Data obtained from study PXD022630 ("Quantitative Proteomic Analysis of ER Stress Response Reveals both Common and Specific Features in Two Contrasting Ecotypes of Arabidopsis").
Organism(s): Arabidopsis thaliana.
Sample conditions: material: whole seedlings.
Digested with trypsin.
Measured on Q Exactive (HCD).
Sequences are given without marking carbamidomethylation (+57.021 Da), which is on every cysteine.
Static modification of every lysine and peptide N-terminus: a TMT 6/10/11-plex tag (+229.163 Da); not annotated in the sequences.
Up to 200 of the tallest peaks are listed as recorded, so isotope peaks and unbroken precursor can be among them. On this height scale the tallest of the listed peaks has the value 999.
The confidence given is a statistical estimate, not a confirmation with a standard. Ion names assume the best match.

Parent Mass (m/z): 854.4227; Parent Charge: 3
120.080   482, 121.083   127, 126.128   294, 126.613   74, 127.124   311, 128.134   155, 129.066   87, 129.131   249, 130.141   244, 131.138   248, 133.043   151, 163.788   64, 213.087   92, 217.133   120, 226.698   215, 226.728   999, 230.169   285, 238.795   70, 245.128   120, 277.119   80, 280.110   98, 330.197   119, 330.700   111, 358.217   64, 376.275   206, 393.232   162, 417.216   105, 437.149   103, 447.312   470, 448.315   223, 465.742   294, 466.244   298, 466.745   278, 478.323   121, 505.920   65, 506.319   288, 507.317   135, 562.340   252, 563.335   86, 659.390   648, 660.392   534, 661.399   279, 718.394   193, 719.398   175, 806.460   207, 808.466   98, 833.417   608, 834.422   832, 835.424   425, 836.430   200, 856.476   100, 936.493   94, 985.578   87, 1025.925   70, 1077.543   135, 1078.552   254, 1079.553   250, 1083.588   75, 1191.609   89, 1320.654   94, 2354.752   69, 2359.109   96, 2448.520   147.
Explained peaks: 376.275 (y1 +K), 447.312 (y2 +A), 562.340 (y3 +D), 659.390 (y4 +P), 330.197 (y4 2+), 806.460 (y5 +F), 393.232 (b1 +Y), 506.319 (b2 +L), 718.394 (b4 +PD), 833.417 (b5 +D), 1077.543 (b7 +PF), 478.323 (a2), 213.087 (PD internal), 217.133 (PF-CO internal), 245.128 (PF internal), 277.119 (FE internal), 358.217 (PFL internal), 437.149 (ECF internal), 120.080 (immonium F), 133.043 (immonium C(cam)), 230.169 (tag ion), 126.128 (tag reporter), 127.124 (tag reporter), 128.134 (tag reporter), 129.131 (tag reporter), 130.141 (tag reporter), 131.138 (tag reporter), 121.083 (immonium F isotope), 448.315 (y2 isotope), 507.317 (b2 isotope), 563.335 (y3 isotope), 660.392 (y4 isotope), 661.399 (y4 2nd isotope), 719.398 (b4 isotope)
Putative IDs: {"YLPDDPFLECFEFPDAK": "very strong"}
Modifications: only the fixed ones
Monoisotopic mass: 2560.2602 Da
Cleavages seen: 10 of 16
Precursor neutral mass: 2560.246 Da
Order taken from the database: P3-D4, P6-F7, L8-E12